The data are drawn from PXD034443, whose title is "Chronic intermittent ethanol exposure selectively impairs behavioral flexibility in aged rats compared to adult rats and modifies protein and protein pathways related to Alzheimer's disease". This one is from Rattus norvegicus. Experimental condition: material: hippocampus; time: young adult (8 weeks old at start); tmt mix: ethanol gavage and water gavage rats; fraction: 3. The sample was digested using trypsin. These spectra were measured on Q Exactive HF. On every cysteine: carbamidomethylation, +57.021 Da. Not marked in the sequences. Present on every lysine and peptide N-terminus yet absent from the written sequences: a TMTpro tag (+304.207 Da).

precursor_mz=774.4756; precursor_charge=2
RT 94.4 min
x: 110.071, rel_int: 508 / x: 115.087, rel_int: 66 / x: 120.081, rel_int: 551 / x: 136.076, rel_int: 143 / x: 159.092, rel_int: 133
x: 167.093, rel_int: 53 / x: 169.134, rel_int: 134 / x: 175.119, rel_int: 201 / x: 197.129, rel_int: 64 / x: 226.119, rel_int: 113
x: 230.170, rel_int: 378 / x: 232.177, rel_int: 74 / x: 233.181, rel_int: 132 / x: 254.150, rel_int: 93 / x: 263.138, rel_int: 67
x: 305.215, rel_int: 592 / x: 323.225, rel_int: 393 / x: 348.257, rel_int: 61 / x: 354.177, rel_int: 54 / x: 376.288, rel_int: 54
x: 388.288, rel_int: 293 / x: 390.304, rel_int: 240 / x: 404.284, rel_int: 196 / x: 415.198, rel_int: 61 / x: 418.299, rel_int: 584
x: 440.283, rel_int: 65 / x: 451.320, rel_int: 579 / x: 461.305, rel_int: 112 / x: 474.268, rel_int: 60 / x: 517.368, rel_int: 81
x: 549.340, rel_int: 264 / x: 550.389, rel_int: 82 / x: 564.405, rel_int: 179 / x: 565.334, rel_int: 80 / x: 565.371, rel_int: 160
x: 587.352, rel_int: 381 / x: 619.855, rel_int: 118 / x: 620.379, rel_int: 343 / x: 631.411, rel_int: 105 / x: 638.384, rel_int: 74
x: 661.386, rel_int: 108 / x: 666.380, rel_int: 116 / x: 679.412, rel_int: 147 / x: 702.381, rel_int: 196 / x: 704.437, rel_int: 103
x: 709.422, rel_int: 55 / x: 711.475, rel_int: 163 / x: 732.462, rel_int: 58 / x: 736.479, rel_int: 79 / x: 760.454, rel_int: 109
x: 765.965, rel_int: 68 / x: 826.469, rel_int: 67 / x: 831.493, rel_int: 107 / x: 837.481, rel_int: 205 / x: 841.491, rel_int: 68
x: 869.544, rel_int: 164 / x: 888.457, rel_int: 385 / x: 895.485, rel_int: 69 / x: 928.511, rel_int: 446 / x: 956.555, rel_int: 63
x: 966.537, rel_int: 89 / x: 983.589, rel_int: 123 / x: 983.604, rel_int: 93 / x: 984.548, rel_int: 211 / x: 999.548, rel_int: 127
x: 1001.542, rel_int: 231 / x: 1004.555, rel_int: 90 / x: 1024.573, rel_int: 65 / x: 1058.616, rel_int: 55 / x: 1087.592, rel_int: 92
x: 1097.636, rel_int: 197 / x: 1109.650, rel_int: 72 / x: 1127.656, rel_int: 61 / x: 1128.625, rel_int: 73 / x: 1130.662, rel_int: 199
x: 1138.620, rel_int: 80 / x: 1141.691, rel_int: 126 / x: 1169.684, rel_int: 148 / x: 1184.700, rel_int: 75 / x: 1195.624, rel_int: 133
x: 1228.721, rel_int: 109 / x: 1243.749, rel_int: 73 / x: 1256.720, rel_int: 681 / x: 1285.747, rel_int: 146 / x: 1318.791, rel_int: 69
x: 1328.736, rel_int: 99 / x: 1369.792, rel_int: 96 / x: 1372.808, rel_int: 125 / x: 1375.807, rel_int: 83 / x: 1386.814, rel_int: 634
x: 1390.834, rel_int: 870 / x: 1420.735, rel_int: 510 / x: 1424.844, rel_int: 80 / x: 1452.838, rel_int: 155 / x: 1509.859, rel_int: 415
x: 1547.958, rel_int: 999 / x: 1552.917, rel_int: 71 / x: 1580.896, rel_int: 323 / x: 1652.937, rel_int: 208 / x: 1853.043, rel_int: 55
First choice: LFNGTFLK (confidence 99%)
Modifications: only the fixed ones | Molecular formula: C62[13C]14H120N12[15N]4O17 | Backbone bonds with an ion: 6 of 7 | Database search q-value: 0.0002 | Order not fixed by the main ion series: G4-T5
Marked peaks: intact tag (305.22), b1 (418.30), y1 (451.32), immonium F (120.08), a1 (390.30), b6 (984.55), b5 (837.48), y7 (1130.66), b7 (1097.64), y2 (564.41), y5 (869.54), y3 (711.48), b2 (565.37), b3 (679.41), y6 (983.59), b6-H2O (966.54), parent-NH3 2+ (765.97), a6 (956.56)